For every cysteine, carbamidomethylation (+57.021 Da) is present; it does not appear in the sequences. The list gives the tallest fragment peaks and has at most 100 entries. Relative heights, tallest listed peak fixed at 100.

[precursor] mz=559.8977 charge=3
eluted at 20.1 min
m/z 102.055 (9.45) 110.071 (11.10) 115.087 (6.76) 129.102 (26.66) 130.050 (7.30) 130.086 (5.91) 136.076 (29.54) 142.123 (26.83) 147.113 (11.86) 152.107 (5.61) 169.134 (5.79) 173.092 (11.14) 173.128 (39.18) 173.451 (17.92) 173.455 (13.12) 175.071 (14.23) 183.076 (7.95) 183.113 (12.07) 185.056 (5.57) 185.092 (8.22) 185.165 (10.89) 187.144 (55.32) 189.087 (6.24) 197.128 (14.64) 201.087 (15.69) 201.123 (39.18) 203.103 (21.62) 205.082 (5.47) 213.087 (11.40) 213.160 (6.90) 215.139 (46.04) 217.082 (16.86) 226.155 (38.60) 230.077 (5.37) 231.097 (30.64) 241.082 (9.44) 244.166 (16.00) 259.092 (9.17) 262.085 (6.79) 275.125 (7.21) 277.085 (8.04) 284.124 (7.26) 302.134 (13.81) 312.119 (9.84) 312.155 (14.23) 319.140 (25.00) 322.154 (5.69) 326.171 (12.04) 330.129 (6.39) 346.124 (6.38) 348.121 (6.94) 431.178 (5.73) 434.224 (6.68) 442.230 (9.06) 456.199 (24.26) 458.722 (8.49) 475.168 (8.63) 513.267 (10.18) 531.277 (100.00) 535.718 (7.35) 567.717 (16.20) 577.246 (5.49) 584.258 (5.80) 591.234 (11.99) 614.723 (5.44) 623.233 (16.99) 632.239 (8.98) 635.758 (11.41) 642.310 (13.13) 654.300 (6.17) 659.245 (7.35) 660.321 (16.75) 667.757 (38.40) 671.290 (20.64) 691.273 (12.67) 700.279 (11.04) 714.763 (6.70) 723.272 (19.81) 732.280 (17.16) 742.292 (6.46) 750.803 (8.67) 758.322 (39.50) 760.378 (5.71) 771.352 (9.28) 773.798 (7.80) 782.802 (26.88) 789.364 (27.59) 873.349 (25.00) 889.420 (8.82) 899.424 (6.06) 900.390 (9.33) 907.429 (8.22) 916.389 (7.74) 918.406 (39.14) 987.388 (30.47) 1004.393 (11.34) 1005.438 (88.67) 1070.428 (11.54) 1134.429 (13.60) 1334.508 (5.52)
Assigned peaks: y2 +HY at 319.140, y3 +H at 456.199, y4 +Q at 584.258, y5 +S at 671.290, y6 +S at 758.322, y7 +D at 873.349, y8 +N at 987.388, y9 +M[Oxidation] at 1134.429, y9++ at 567.717, y10++ +E at 632.239, y11 +A at 1334.508, y11++ at 667.757, y12++ +E at 732.280, y13++ +T at 782.802, b2 +IT at 215.139, y9-CH4SO at 1070.428, y9-CH4SO++ at 535.718, y10-H2O++ at 623.233, y11-CH4SO++ at 635.758, y11-NH3++ at 659.245, y12-CH4SO++ at 700.279, y12-H2O++ at 723.272, y13-CH4SO++ at 750.803, y13-H2O++ at 773.798, b2-H2O at 197.128, b3-H2O at 326.171, a2 at 187.144, internal-TEA-H2O at 284.124, internal-TEA at 302.134, internal-EAE-H2O at 312.119, internal-EAE at 330.129, internal-AEM[Oxidation] at 348.121, internal-TEAE at 431.178, imm(E) at 102.055, imm(H) at 110.071, imm(Y) at 136.076
Top hit: ITEAEM[Oxidation]NDSSQHHY
Match probability: 99%
Mods: oxidation on M6
Elemental formula: C68H100N20O28S
Theoretical neutral mass: 1676.6737 Da
Error: -1.4 ppm
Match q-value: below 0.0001
Protein: Cytochrome d ubiquinol oxidase subunit II (cydB, A0AA86AM49)

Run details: Species listed for the study: Sulfurospirillum multivorans and Sulfurospirillum cavolei NBRC 109482. Conditions of this sample: material: cells; extract: crude extract, short SDS gel cleanup. For digestion, trypsin was used. Measured on Orbitrap Fusion (HCD).